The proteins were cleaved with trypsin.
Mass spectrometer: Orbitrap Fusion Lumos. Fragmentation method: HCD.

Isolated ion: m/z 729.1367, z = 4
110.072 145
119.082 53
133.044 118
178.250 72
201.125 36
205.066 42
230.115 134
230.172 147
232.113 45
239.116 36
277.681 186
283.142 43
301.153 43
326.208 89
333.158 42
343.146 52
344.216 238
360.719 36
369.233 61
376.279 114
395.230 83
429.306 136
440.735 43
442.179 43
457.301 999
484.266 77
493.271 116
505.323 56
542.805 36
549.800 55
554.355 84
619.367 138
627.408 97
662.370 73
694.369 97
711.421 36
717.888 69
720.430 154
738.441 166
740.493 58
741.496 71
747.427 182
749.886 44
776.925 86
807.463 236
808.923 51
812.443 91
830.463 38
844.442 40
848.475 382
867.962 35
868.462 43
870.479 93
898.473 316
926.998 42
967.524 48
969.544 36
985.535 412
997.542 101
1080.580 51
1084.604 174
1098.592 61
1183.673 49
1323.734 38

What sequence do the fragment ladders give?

The precursor ion at m/z 729.1367 carries charge 4+, so its neutral mass is 2912.518 Da.

The y ladder begins at 19.018 (water plus a proton) and is read from the C-terminus:
y1 376.279: +357.261 = K(+229.16)
y2 505.323: +129.044 = E
y3 619.367: +114.044 = N
y4 747.427: +128.060 = Q
y5 848.475: +101.048 = T
y6 985.535: +137.060 = H
y7 1084.604: +99.069 = V
y8 1183.673: +99.069 = V
Subtracting the last y ion from MH+: 1729.85 = residues left unassigned

Here is the b series, read from the N-terminus and starting from a proton (1.007):
b1 344.216: +343.209 = N with the terminal +229.16
b2 457.301: +113.085 = L/I
b3 554.355: +97.054 = P
b5 738.441: +184.086 = a gap that fits P + S (order open)
b6 898.473: +160.032 = C(+57.02)
b7 997.542: +99.069 = V
b8 1098.592: +101.050 = T

Joining the ladders at b 1098.592 and y 1183.673: 632.27 = residues left unassigned

From these steps alone: (+229.16)-NLP{184.086}C(+57.02)VT{632.27}VVHTQNEK(+229.16). Leu and Ile weigh the same, so both are written L.

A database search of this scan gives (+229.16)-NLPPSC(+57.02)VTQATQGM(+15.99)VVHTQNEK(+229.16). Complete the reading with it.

PS weighs 184.085, for the gap of 184.086.
QATQGM(+15.99) weighs 632.259, for the gap of 632.27.
Calculated mass 2912.489 Da; observed 2912.518 Da.

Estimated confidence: high, 99%
Interpreted peaks: [(110.072, "imm. H"), (133.044, "imm. C(cam)"), (201.125, "internal-VT"), (205.066, "internal-GM(+15.99)"), (230.115, "internal-TQ"), (230.172, "tag ion"), (239.116, "internal-HT"), (283.142, "internal-TQA-H2O"), (301.153, "internal-TQA"), (344.216, "b1"), (376.279, "y1"), (395.230, "y8+++"), (429.306, "a2"), (442.179, "internal-PPSC(+57.02)"), (457.301, "b2"), (484.266, "y6-H2O++"), (493.271, "y6++"), (505.323, "y2"), (542.805, "y7++"), (554.355, "b3"), (619.367, "y3"), (662.370, "y10-CH4SO++"), (694.369, "y10++"), (720.430, "b5-H2O"), (738.441, "b5"), (747.427, "y4"), (749.886, "y11-NH3++"), (776.925, "y12-CH4SO++"), (808.923, "y12++"), (812.443, "y13-CH4SO++"), (830.463, "y5-H2O"), (844.442, "y13++"), (848.475, "y5"), (870.479, "a6"), (898.473, "b6"), (967.524, "y6-H2O"), (969.544, "a7"), (985.535, "y6"), (997.542, "b7"), (1080.580, "b8-H2O"), (1084.604, "y7"), (1098.592, "b8"), (1183.673, "y8"), (1323.734, "y10-CH4SO")]